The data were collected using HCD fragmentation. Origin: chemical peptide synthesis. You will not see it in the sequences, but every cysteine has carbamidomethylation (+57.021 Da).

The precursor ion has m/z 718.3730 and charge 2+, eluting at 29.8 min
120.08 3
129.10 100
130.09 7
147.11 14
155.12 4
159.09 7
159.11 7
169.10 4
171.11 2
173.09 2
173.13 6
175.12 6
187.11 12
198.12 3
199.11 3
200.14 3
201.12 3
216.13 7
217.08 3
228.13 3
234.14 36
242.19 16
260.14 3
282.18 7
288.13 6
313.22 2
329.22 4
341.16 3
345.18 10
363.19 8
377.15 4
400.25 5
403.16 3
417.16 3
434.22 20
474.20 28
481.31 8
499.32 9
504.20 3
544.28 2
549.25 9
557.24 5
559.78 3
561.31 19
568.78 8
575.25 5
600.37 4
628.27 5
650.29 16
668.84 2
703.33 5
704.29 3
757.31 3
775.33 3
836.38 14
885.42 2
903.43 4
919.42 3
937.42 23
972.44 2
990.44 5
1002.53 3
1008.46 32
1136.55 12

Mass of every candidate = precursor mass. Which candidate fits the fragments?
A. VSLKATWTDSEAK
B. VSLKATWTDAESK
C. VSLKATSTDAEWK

B, sequence VSLKATWTDAESK.

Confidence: 0.99
What each peak is: 129.10 = y1-H2O, 130.09 = y1-NH3, 147.11 = y1, 159.09 = immonium W, 159.11 = a2, 169.10 = b2-H2O, 173.09 = internal-AT, 173.13 = internal-SL-CO, 187.11 = b2, 200.14 = internal-KA, 201.12 = internal-SL, 216.13 = y2-H2O, 217.08 = internal-TD, 234.14 = y2, 242.19 = internal-LK, 282.18 = b3-H2O, 329.22 = internal-SLK, 345.18 = y3-H2O, 363.19 = y3, 400.25 = internal-SLKA, 417.16 = internal-TDAE, 434.22 = y4, 481.31 = b5-H2O, 499.32 = b5, 549.25 = y5, 559.78 = y10-H2O++, 568.78 = y10++, 600.37 = b6, 650.29 = y6, 668.84 = y12++, 836.38 = y7, 937.42 = y8, 990.44 = y9-H2O, 1002.53 = b9, 1008.46 = y9, 1136.55 = y10